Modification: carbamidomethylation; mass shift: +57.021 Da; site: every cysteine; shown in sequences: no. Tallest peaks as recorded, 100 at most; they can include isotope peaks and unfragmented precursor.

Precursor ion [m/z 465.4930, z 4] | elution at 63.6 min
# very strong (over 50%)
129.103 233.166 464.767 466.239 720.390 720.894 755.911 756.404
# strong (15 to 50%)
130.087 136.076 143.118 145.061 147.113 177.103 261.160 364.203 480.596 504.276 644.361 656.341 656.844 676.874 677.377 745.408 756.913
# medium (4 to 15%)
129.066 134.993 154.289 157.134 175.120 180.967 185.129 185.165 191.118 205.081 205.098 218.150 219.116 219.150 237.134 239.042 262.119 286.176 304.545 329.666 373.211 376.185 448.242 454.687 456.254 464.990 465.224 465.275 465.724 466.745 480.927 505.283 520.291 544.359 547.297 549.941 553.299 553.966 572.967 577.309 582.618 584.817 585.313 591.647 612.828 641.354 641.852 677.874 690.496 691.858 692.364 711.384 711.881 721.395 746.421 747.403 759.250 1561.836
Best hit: SGGFASALERHSDLQRK (0.99)
Modifications: none
Precursor error: -0.9 ppm
Source protein: Small ribosomal subunit protein bS1m (Mrps28, Q9CY16)
Residues: 49-65
Protein's organism: Mus musculus
Interpreted peaks: [(129.103, "y1-H2O"), (130.087, "y1-NH3"), (145.061, "b2"), (147.113, "y1"), (157.134, "AL-CO internal"), (177.103, "GF-CO internal"), (185.129, "AL internal"), (205.098, "GF internal"), (262.119, "GGF internal"), (480.596, "y12+++"), (480.927, "y12+++ isotope"), (504.276, "y13+++"), (520.291, "y8++"), (544.359, "y4"), (553.299, "y14+++"), (584.817, "y9++"), (641.354, "y10++"), (641.852, "y10++ isotope"), (676.874, "y11++"), (677.377, "y11++ isotope"), (677.874, "y11++ 2nd isotope"), (711.384, "y12-H2O++"), (711.881, "y12-NH3++"), (720.390, "y12++"), (720.894, "y12++ isotope"), (721.395, "y12++ 2nd isotope"), (746.421, "y6"), (747.403, "y13-NH3++"), (755.911, "y13++")]

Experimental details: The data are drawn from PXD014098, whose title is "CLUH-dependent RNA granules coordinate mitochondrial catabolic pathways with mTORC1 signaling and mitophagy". The sample was taken from Mus musculus. The peptides result from digestion with trypsin. Tandem mass spectra were obtained on Q Exactive by means of HCD fragmentation.